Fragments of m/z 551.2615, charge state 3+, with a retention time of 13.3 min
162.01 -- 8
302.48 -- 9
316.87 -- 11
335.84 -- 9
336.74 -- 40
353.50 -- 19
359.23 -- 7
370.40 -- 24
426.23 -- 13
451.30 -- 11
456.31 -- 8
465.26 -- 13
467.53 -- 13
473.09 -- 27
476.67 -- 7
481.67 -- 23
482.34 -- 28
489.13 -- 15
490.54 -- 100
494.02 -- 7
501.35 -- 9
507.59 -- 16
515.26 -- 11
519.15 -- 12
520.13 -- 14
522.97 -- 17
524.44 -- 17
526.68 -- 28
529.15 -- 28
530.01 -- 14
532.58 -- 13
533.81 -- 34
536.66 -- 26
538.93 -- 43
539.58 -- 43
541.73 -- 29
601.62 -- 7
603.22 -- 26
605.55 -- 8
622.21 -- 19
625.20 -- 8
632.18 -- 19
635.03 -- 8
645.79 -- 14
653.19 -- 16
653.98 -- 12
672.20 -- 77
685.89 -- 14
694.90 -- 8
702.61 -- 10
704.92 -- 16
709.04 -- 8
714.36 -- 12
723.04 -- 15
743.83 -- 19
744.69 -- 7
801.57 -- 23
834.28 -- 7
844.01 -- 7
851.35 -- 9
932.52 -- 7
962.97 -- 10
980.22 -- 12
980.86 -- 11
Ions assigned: y6 at 672.20, y6++ at 336.74, y8++ +QE at 465.26, y12++ at 704.92, b5 at 622.21, b7 +TQ at 851.35, b7++ at 426.23, b8 +E at 980.22, b8++ at 490.54, b9++ +P at 538.93, b7-NH3 at 834.28, b12-H2O++ at 694.90
Best hit: QDHQLTQEPEEAAR
Posterior probability: 0.99
PTMs: none; Chemical formula: C67H106N22O27; Calculated mass: 1650.7598 Da; Precursor mass error: +1.8 ppm; Matched intensity: 31%; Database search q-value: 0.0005; Observed mass: 1650.763 Da

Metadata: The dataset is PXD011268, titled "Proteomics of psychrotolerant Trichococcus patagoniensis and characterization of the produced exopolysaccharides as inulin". The sample was sourced from Trichococcus patagoniensis. Recorded for this sample: strain: DSM 18806T; material: cells; treatment: growth at 30 °C; extract: French press lysate, in-gel tryptic digest; fraction: gel slice d. Enzymatic digestion was performed using trypsin. Spectra were acquired by CID fragmentation; the instrument was LTQ Orbitrap. Fragment tolerance: 0.5 m/z.